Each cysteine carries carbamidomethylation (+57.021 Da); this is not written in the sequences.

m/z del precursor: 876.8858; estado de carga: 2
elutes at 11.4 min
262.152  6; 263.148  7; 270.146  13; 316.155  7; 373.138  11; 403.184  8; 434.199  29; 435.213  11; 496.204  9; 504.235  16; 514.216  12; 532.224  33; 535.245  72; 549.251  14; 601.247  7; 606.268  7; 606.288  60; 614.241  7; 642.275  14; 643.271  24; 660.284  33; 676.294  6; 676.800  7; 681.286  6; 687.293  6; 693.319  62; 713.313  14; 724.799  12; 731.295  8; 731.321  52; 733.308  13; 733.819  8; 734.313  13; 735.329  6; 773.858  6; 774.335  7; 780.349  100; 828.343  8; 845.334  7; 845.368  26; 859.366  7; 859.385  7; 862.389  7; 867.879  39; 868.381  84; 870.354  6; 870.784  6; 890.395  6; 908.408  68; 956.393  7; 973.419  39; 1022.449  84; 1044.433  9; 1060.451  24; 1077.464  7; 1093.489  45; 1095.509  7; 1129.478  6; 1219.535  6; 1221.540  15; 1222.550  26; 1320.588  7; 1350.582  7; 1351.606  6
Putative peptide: STVDEQANQSSATGDSR
Estimated confidence: confident
Runners-up: n/a
Modifications: none; Chemical formula: C66H109N23O33; Theoretical neutral mass: 1751.7558 Da; Mass error: +0.7 ppm; Intensity explained: 79%; Cleavages seen: 12 of 16; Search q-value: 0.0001; Observed mass: 1751.757 Da
Assigned peaks:
y2	262.152
b3-H2O	270.146
int. DEQ	373.138
b4	403.184
y4	434.199
b5-H2O	514.216
b5	532.224
y5	535.245
y6	606.288
b6-H2O	642.275
b6	660.284
y7-NH3	676.294
y7	693.319
b7-H2O	713.313
y14-NH3++	724.799
b7	731.321
y14++	733.308
y15-NH3++	774.335
y8	780.349
b8-NH3	828.343
b8	845.368
p-H2O++	867.879
p-NH3++	868.381
y9-H2O	890.395
y9	908.408
b9-NH3	956.393
b9	973.419
y10	1022.449
b10	1060.451
y11	1093.489
b11-H2O	1129.478
y12	1221.540
y13	1350.582

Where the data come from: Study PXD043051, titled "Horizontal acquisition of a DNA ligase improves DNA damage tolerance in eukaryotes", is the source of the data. Biological source: Adineta vaga. Sample conditions: material: whole animal soluble protein extract. Cleaved with trypsin. Mass spectrometer: timsTOF Pro.